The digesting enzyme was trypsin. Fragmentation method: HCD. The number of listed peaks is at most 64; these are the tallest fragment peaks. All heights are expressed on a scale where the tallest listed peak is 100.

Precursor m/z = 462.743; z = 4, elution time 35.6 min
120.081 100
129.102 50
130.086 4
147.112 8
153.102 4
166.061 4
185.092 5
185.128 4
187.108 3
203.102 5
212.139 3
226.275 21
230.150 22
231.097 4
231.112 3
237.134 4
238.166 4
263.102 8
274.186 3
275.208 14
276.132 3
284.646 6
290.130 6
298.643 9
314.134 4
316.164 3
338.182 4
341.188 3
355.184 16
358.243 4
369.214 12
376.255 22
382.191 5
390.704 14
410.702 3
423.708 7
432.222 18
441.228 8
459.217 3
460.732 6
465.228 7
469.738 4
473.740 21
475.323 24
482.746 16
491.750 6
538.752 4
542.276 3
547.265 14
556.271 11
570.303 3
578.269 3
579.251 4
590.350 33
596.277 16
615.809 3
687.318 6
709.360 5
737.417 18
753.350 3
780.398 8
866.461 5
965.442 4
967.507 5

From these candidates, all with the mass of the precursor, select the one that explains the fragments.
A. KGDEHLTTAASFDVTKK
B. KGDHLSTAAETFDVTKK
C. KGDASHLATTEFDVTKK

Answer: C
The matched b and y ions number 10 for A, 12 for B and 22 for C.

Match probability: 0.99
Interpreted peaks: 120.08 [Imm-F]; 129.10 [y1-H2O]; 130.09 [y1-NH3]; 147.11 [y1]; 185.09 [int(TT-H2O)]; 185.13 [int(LA)]; 203.10 [int(TT)]; 212.14 [int(TK-H2O)]; 230.15 [int(TK)]; 231.10 [int(TE)]; 238.17 [y4 2+]; 263.10 [int(FD)]; 275.21 [y2]; 290.13 [b6-NH3 2+]; 298.64 [b6 2+]; 338.18 [int(SHL)]; 355.18 [b7 2+]; 358.24 [y3-H2O]; 369.21 [y6 2+]; 376.26 [y3]; 382.19 [b8-NH3 2+]; 390.70 [b8 2+]; 432.22 [b9-H2O 2+]; 441.23 [b9 2+]; 459.22 [b5]; 475.32 [y4]; 482.75 [b10-H2O 2+]; 491.75 [b10 2+]; 547.27 [b11-H2O 2+]; 556.27 [b11 2+]; 570.30 [y10 2+]; 578.27 [b6-H2O]; 579.25 [b6-NH3]; 590.35 [y5]; 596.28 [b6]; 687.32 [b13 2+]; 709.36 [b7]; 737.42 [y6]; 780.40 [b8]; 866.46 [y7]; 967.51 [y8]